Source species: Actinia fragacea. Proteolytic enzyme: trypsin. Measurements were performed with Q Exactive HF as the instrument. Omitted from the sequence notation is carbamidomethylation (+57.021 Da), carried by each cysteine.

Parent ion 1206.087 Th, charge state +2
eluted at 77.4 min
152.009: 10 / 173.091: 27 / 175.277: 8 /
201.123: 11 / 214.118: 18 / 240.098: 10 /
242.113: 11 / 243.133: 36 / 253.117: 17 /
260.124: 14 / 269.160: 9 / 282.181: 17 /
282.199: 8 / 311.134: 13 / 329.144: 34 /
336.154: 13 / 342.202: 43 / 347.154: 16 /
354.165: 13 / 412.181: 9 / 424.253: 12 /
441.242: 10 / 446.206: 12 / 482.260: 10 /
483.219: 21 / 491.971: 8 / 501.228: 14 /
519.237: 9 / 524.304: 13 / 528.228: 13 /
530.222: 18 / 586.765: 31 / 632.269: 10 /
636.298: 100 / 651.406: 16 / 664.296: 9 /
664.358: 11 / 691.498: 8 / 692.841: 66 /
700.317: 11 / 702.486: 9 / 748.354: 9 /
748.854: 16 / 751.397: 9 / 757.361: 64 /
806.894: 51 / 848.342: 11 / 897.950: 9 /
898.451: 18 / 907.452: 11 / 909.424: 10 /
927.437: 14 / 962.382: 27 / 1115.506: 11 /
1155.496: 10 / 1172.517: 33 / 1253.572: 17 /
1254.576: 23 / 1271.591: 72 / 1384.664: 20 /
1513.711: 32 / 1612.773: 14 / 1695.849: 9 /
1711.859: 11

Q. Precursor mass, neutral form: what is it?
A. Taking the proton mass 1.00728 off the m/z and then multiplying by 2 gives 2410.159 Da.

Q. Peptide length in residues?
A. Number of residues: 24.

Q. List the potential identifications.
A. GVGMTADTDNPLVLEVVTASSTAY [0.99]

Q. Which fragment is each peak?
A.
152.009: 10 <n/a> / 173.091: 27 <n/a> / 175.277: 8 <n/a> /
201.123: 11 <n/a> / 214.118: 18 <b(3)> / 240.098: 10 <n/a> /
242.113: 11 <internal TAS-H2O> / 243.133: 36 <n/a> / 253.117: 17 <y(2)> /
260.124: 14 <internal TAS> / 269.160: 9 <n/a> / 282.181: 17 <n/a> /
282.199: 8 <n/a> / 311.134: 13 <n/a> / 329.144: 34 <n/a> /
336.154: 13 <y(3)-H2O> / 342.202: 43 <internal VLE> / 347.154: 16 <internal TASS> /
354.165: 13 <y(3)> / 412.181: 9 <n/a> / 424.253: 12 <internal NPLV> /
441.242: 10 <n/a> / 446.206: 12 <b(5)> / 482.260: 10 <n/a> /
483.219: 21 <n/a> / 491.971: 8 <n/a> / 501.228: 14 <n/a> /
519.237: 9 <n/a> / 524.304: 13 <n/a> / 528.228: 13 <y(5)> /
530.222: 18 <n/a> / 586.765: 31 <n/a> / 632.269: 10 <b(7)> /
636.298: 100 <n/a> / 651.406: 16 <internal PLVLEV> / 664.296: 9 <n/a> /
664.358: 11 <n/a> / 691.498: 8 <n/a> / 692.841: 66 <n/a> /
700.317: 11 <y(7)> / 702.486: 9 <n/a> / 748.354: 9 <n/a> /
748.854: 16 <n/a> / 751.397: 9 <n/a> / 757.361: 64 <n/a> /
806.894: 51 <n/a> / 848.342: 11 <b(9)> / 897.950: 9 <n/a> /
898.451: 18 <y(9)> / 907.452: 11 <n/a> / 909.424: 10 <n/a> /
927.437: 14 <n/a> / 962.382: 27 <b(10)> / 1115.506: 11 <n/a> /
1155.496: 10 <b(12)-NH3> / 1172.517: 33 <b(12)> / 1253.572: 17 <b(13)-H2O> /
1254.576: 23 <b(13)-NH3> / 1271.591: 72 <b(13)> / 1384.664: 20 <b(14)> /
1513.711: 32 <b(15)> / 1612.773: 14 <b(16)> / 1695.849: 9 <n/a> /
1711.859: 11 <b(17)>

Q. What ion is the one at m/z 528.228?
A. The ion y(5) accounts for m/z 528.228: the last 5 residues (SSTAY), charge 1+.